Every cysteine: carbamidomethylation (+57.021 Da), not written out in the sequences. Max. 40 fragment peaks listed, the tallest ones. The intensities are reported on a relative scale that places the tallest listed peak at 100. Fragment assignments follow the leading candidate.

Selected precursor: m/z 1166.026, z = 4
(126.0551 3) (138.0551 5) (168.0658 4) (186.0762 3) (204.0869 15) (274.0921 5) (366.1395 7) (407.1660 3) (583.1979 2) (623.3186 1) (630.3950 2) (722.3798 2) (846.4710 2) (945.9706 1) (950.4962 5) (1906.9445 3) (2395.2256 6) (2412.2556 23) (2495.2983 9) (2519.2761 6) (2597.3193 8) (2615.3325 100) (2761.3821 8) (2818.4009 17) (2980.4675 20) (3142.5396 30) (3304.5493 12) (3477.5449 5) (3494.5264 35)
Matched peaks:
Y1: 2615.33
Y4: 3142.54
Y0: 2412.26
Y3: 2980.47
Y2: 2818.40
HexNAc oxonium: 204.09
Y1+Fuc: 2761.38
HexHexNAc oxonium: 366.14
b9: 950.50
NeuAc-H2O oxonium: 274.09
HexNAc fragment oxonium: 138.06
HexNAc-2H2O oxonium: 168.07
HexNAc-H2O oxonium: 186.08
b7: 722.38
y8: 846.47
y6: 630.40
b6: 623.32
Best match: HGESVLVLDKCTNLSEGVLSVR with an N-glycan of about 2247 Da, composition not settled, taking the precursor as the M+2 isotope peak - 0.90
Neutral mass: 4660.075 Da

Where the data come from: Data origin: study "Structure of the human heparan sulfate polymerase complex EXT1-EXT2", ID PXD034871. The sample was obtained from Homo sapiens. Experimental condition: strain: FreeStyle 293-F; material: purified recombinant protein complex (EXT1-EXT2); genotype: co-expression of N-terminally truncated EXT1 and EXT2 (His-tagged, secreted); extract: in-gel trypsin digest. The digest was prepared with trypsin. Data were collected on Q Exactive.